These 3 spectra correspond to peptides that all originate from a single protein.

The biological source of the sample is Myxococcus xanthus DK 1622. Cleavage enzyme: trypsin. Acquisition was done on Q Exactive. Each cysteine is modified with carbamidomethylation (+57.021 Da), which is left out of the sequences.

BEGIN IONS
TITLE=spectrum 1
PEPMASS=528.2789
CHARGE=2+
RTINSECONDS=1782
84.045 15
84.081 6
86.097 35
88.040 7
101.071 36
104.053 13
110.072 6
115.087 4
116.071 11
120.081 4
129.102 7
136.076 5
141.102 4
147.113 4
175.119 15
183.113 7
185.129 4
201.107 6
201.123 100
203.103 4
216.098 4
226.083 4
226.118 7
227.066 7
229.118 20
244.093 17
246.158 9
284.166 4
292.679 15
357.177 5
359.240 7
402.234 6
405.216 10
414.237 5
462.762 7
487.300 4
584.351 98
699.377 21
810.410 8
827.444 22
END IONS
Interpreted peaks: 84.045 [immonium Q-17] | 86.097 [immonium L/I] | 88.040 [a(1)] | 101.071 [immonium Q] | 175.119 [y(1)] | 185.129 [int LA] | 201.123 [a(2)] | 216.098 [int QD-28] | 226.118 [int PQ] | 229.118 [b(2)] | 244.093 [int QD] | 246.158 [y(2)] | 284.166 [y(5)-17^2] | 292.679 [y(5)^2] | 357.177 [b(3)] | 359.240 [y(3)] | 405.216 [y(7)-18^2] | 487.300 [y(4)] | 584.351 [y(5)] | 699.377 [y(6)] | 827.444 [y(7)]
Ranking: {"DLQDPQLAR": "99%"}

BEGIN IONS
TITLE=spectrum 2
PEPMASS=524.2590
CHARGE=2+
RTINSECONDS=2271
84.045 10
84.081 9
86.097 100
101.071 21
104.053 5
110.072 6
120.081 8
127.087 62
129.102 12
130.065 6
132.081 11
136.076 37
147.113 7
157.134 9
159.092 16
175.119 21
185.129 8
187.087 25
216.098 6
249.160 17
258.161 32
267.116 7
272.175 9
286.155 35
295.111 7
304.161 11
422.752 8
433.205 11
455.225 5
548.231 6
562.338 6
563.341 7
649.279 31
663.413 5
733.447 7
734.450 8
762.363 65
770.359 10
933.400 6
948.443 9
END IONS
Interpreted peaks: 84.045 [immonium E-18] | 86.097 [immonium L/I] | 159.092 [immonium W] | 175.119 [y(1)] | 258.161 [a(2)] | 286.155 [b(2)] | 304.161 [y(2)] | 433.205 [y(3)] | 548.231 [y(4)] | 649.279 [y(5)] | 762.363 [y(6)] | 948.443 [y(7)]
Ranking: {"VWLTDEER": "99%"}

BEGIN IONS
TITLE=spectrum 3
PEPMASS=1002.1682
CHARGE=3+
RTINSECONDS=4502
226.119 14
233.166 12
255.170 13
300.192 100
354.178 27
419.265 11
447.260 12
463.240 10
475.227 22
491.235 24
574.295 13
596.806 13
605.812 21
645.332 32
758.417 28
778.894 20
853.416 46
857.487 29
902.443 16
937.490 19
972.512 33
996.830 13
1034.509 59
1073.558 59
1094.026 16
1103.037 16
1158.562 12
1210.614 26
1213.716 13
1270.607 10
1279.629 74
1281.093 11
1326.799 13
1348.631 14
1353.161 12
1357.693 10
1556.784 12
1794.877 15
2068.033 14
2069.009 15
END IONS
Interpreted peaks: 226.119 [int PQ] | 300.192 [b(3)] | 354.178 [int PQQ] | 419.265 [a(4)] | 447.260 [b(4)] | 475.227 [y(4)] | 491.235 [int PQQH] | 574.295 [y(5)] | 596.806 [y(11)-18^2] | 605.812 [y(11)^2] | 645.332 [y(6)] | 758.417 [y(7)] | 778.894 [y(15)^2] | 857.487 [y(8)] | 902.443 [y(25)^3] | 937.490 [b(8)] | 972.512 [y(9)] | 1034.509 [y(20)^2] | 1073.558 [y(10)] | 1094.026 [y(21)-18^2] | 1103.037 [y(21)^2] | 1158.562 [y(22)-17^2] | 1210.614 [y(11)] | 1270.607 [y(24)-18^2] | 1279.629 [y(24)^2] | 1353.161 [y(25)^2] | 1357.693 [y(12)] | 1556.784 [y(15)] | 1794.877 [b(17)]
Ranking: {"SVLFPQQHPEGIDAGAFHTDVLAVGNER": "99%"}

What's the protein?
N-succinylarginine dihydrolase (astB, Q1DDF6).

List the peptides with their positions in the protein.
SVLFPQQHPEGIDAGAFHTDVLAVGNER (229-256), VWLTDEER (369-376), DLQDPQLAR (409-417).

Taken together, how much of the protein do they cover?
The peptides cover 45 of the 440 residues, i.e. 10%.